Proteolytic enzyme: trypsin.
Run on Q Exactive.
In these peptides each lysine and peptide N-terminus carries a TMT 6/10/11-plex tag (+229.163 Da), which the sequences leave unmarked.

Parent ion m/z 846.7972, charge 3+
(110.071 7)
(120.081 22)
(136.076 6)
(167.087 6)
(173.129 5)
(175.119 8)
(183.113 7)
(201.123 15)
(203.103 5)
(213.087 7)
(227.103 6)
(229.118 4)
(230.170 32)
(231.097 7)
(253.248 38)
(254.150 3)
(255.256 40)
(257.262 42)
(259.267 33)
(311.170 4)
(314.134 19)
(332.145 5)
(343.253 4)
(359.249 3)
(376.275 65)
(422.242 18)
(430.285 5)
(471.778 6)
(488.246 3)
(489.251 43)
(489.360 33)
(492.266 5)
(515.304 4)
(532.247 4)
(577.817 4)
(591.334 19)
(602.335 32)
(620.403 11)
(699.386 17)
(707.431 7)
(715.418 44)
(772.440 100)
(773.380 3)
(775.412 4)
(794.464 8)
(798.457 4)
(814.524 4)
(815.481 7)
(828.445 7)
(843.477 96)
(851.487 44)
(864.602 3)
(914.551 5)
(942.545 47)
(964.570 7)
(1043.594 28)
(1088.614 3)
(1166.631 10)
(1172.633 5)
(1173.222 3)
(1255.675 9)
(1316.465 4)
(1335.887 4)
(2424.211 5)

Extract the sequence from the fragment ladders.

The neutral mass is 2537.370 Da for the 3+ precursor at m/z 846.7972.

The y ladder begins at 19.018 (water plus a proton) and is read from the C-terminus:
y1 376.275: +357.257 = K(+229.16)
y2 489.360: +113.085 = L/I
y3 620.403: +131.043 = M
y4 707.431: +87.028 = S
y5 794.464: +87.033 = S
y6 851.487: +57.023 = G
y7 964.570: +113.083 = L/I
y9 1166.631: +202.061 = a gap consistent with A + M, or C + V, or D + S
Whole peptide (MH+) minus the last y ion: 1371.75 = a gap that this step does not resolve

b series (read from the N-terminus; start 1.007, a proton):
b? 489.251: +488.244 = a gap consistent with M + Q, after taking off the terminal +229.16
b? 602.335: +113.084 = L/I
b? 715.418: +113.083 = L/I
b? 772.440: +57.022 = G
b? 843.477: +71.037 = A
b? 942.545: +99.068 = V
b? 1043.594: +101.049 = T
b? 1172.633: +129.039 = E

b 1172.633 plus y 1166.631 differs from the neutral mass plus two protons by 200.12 = a gap consistent with L/I + S, or T + V

That gives <gap 488.244>LLGAVTE<gap 200.12><gap 202.061>LGSSMLK; these steps do not settle the rest. L is written for L/I.

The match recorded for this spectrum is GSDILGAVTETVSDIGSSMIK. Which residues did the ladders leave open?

488.244: [TMT6plex]-GSD, 488.243 by calculation
200.12: TV, 200.116 by calculation
202.061: SD, 202.059 by calculation
The whole peptide comes to 2537.366 Da, against 2537.370 measured.

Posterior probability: 0.99
Peak labels: internal VT-CO = 173.129 | internal VT-H2O = 183.113 | internal VT = 201.123 | internal TE-CO = 203.103 | internal TE-H2O = 213.087 | internal DI = 229.118 | cleaved tag = 230.170 | internal TE = 231.097 | internal TET-H2O = 314.134 | internal TET = 332.145 | y1-NH3 = 359.249 | y1 = 376.275 | b3 = 489.251 | y2 = 489.360 | b4 = 602.335 | y3 = 620.403 | y4 = 707.431 | b5 = 715.418 | b6 = 772.440 | y5 = 794.464 | a7 = 815.481 | b7 = 843.477 | y6 = 851.487 | a8 = 914.551 | b8 = 942.545 | y7 = 964.570 | b9 = 1043.594 | y9 = 1166.631 | b10 = 1172.633 | b11-H2O = 1255.675